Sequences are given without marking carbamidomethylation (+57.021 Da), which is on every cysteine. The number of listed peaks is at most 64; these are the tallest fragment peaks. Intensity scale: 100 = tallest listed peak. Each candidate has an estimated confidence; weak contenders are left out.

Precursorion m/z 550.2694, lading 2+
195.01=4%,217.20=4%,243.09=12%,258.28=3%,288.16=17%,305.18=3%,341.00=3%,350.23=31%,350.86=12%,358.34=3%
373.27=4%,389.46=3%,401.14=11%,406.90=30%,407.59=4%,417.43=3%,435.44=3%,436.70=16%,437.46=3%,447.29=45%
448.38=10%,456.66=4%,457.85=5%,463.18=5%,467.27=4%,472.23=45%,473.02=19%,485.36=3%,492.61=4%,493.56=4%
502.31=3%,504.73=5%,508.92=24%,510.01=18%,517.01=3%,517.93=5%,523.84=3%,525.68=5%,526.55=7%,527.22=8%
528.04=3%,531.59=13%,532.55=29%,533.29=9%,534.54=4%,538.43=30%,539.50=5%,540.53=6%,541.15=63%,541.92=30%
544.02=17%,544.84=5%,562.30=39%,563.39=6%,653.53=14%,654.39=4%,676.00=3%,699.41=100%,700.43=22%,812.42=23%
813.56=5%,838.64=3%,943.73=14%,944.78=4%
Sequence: GVMIHDGQSR (confidence 99%)
Modifications: none; Mass error: +0.2 ppm; Intensity explained: 57%; Cleavages seen: 5 of 9; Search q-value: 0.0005; Order not fixed by the main ion series: G1-V2, G7-R10
Peaks accounted for:
288.16  b3
350.23  y6^2
401.14  b4
406.90  y7^2
447.29  y4
448.38  y4+i
472.23  y8^2
538.43  b5
539.50  b5+i
541.15  prec-18^2
562.30  y5
563.39  y5+i
699.41  y6
700.43  y6+i
812.42  y7
813.56  y7+i

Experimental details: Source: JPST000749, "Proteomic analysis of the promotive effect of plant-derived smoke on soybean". Sample details: organism: Glycine max (soybean). Digestion of the proteins employed trypsin. Note that the instrument was LTQ Orbitrap. Fragment masses are of low resolution, good to about 0.5 m/z.